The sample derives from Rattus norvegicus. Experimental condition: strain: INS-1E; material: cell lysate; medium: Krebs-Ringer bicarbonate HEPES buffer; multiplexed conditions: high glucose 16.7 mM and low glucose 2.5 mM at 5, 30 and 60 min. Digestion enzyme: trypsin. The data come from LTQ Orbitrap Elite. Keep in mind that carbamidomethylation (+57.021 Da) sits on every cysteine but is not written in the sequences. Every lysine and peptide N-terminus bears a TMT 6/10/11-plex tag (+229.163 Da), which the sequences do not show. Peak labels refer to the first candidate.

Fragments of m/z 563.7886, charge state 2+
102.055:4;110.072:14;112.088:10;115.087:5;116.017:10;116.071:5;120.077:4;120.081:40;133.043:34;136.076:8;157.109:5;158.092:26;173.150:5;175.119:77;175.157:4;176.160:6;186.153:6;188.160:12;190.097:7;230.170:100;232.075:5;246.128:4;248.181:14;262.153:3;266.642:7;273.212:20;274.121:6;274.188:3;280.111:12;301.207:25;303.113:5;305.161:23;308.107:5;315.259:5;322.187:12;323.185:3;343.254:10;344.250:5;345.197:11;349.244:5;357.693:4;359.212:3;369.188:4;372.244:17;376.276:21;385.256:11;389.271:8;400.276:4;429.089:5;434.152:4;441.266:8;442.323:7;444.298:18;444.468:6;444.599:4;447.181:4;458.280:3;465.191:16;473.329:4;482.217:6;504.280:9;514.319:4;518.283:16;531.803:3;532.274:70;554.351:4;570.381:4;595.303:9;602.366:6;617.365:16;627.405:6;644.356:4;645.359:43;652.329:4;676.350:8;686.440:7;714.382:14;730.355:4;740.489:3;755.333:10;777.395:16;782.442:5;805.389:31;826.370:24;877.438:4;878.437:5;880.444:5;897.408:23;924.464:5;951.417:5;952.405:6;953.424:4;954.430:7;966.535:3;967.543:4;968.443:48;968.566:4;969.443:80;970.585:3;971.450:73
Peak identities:
112.088 Imm-R-NH3
120.081 Imm-F
133.043 Imm-C(cam)
157.109 y1-H2O
158.092 y1-NH3
175.119 y1
230.170 tag ion
273.212 a1
301.207 b1
305.161 y2-NH3
322.187 y2
344.250 a2
372.244 b2
434.152 int. CLC
465.191 y3-NH3
482.217 y3
504.280 a3
532.274 b3
595.303 y4
617.365 a4
645.359 b4
755.333 y5
777.395 a5
805.389 b5
826.370 y6
Interpretation: AACLCFR (confident, 99%)
Mods: only the fixed ones; Elemental formula: C45[13C]4H80N13[15N]O12S2; Calculated mass: 1125.5626 Da; Precursor mass error: +0.0 ppm; Backbone bonds with an ion: 6 of 6; Measured neutral mass: 1125.563 Da; Residues the ladder does not order: none